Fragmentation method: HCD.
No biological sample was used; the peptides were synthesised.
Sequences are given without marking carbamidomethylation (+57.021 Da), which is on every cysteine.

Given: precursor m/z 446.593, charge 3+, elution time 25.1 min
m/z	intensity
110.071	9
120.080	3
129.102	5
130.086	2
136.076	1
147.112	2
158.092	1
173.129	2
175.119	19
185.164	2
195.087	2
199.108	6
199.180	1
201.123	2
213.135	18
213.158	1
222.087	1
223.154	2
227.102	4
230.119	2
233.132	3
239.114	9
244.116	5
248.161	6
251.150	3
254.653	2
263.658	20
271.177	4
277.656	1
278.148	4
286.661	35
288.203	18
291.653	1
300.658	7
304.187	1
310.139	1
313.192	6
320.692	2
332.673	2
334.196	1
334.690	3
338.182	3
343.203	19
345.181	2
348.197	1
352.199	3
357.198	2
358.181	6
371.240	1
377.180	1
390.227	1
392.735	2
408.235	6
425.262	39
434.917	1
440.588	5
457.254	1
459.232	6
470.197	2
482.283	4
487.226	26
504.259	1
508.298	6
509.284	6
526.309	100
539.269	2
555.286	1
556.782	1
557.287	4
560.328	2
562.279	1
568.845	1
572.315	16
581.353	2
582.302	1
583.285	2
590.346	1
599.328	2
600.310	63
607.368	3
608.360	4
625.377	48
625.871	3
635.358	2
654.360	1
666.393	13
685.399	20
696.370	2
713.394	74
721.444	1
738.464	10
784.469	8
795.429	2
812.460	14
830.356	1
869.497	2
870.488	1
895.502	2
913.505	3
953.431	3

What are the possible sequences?
* SNRELLVTHIR (confidence 99%)

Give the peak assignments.
y4 (526.309), b6 (713.394), b5 (600.310), y5 (625.377), y3 (425.262), b4 (487.226), a6 (685.399), y4²⁺ (263.658), y1 (175.119), y3²⁺ (213.135), y2 (288.203), a5 (572.315), b7 (812.460), y6 (738.464), internal TH (239.114), imm. H (110.071), a7 (784.469), b5²⁺ (300.658), y5²⁺ (313.192), y4-NH3 (509.284), y3-NH3 (408.235), b3 (358.181), y4-H2O (508.298), a4 (459.232), p-H2O³⁺ (440.588), b4²⁺ (244.116), y8-NH3²⁺ (482.283), y2-NH3 (271.177), y5-H2O (607.368), internal THI (352.199), y10²⁺ (625.871), internal VTH (338.182), b8 (913.505), internal HI (251.150), internal HI-CO (223.154), b5-NH3 (583.285), b6²⁺ (357.198), b6-NH3 (696.370), y4-H2O²⁺ (254.653), b8-H2O (895.502), internal LV-CO (185.164), internal VT (201.123), b7-NH3 (795.429), b4-NH3 (470.197), y9-NH3²⁺ (560.328), internal VT-CO (173.129), internal LV (213.158), b5-H2O²⁺ (291.653), b8²⁺ (457.254), b6-H2O²⁺ (348.197), y9²⁺ (568.845), y1-NH3 (158.092), b5-H2O (582.302), y6-NH3 (721.444), y5-H2O²⁺ (304.187)

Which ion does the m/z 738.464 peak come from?
The peak at m/z 738.464 is assigned to y6, which represents the last 6 residues (LVTHIR), charge 1+.